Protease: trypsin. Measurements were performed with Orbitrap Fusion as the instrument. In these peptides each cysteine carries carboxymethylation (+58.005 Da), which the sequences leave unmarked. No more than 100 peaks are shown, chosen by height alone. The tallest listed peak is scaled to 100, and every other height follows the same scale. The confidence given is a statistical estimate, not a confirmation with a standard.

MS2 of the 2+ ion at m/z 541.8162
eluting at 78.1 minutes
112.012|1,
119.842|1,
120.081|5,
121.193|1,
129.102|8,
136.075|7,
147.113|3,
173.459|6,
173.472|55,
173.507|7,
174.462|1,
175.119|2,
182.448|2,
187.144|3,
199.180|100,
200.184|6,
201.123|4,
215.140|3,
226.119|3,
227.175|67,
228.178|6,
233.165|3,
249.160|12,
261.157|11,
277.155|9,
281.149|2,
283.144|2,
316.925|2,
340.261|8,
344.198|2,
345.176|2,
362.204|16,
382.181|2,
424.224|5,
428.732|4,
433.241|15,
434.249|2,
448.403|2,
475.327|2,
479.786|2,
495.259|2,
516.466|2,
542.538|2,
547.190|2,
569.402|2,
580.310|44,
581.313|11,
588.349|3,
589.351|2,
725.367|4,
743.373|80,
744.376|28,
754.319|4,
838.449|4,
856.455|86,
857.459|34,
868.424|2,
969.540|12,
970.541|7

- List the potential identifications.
  LLIYFATNK
Probability correct: 99%

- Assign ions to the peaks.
  147.113 y1 | 261.157 y2 | 362.204 y3 | 433.241 y4 | 580.310 y5 | 743.373 y6 | 856.455 y7 | 428.732 y7^2+ | 969.540 y8 | 227.175 b2 | 340.261 b3 | 129.102 y1-H2O | 345.176 y3-NH3 | 725.367 y6-H2O | 838.449 y7-H2O | 199.180 a2 | 249.160 int IY-CO | 277.155 int IY | 424.224 int IYF | 495.259 int IYFA | 120.081 F immonium | 136.075 Y immonium | 200.184 a2 isotope | 228.178 b2 isotope | 434.249 y4 isotope | 581.313 y5 isotope | 744.376 y6 isotope | 857.459 y7 isotope | 970.541 y8 isotope

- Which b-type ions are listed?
  b2 and b3.